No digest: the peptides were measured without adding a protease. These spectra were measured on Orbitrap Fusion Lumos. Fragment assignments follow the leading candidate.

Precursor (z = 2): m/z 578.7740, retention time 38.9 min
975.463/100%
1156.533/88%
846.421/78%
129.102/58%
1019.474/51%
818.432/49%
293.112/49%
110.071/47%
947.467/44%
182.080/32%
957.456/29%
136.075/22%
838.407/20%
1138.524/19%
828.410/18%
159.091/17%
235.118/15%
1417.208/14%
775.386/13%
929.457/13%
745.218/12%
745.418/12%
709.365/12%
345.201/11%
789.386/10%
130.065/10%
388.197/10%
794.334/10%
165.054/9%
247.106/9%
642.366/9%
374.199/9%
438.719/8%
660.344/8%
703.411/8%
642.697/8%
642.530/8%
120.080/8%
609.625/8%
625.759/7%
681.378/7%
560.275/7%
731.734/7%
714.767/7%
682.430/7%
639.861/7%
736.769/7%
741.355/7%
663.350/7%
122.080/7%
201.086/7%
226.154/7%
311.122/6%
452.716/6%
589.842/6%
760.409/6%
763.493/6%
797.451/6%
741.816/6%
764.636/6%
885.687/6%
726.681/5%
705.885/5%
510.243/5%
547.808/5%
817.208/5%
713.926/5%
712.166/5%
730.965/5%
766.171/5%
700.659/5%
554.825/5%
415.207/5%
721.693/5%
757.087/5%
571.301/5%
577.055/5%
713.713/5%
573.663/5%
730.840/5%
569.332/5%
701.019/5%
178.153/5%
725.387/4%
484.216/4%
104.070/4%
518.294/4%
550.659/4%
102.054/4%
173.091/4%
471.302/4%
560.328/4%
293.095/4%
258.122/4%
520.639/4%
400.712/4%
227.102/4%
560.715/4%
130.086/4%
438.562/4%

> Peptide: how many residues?
Residues: 9.

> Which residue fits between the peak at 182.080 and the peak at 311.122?
The observed gap, 129.042, agrees with the residue mass of glutamate (E), 129.043.

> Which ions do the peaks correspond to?
y1 +Y 182.080
y2 +E 311.122
y6 794.334
y8 +PK 1019.474
y8++ 510.243
b2 +HP 235.118
b6 775.386
b6++ 388.197
b7 +A 846.421
b8 +E 975.463
y2-H2O 293.112
y7-H2O++ 452.716
b3-H2O 345.201
b5-H2O 571.301
b7-H2O 828.410
b8-H2O 957.456
a7 818.432
a8 947.467
precursor 1156.533
AE-CO internal 173.091
AE internal 201.086
PK internal 226.154
PE internal 227.102
WA internal 258.122
PEWA internal 484.216
PKPEWA internal 709.365
imm(E) 102.054
imm(H) 110.071
imm(Y) 136.075
imm(W) 159.091

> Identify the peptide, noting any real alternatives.
HPKPEWAEY (prob. 99%)

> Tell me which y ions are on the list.
y1, y2, y6 and y8.

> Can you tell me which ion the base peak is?
mz=975.463; ion=b8; description=the first 8 residues (HPKPEWAE), charge 1+

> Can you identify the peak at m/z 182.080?
Identity of m/z 182.080: y1 - the last residue (Y), charge 1+.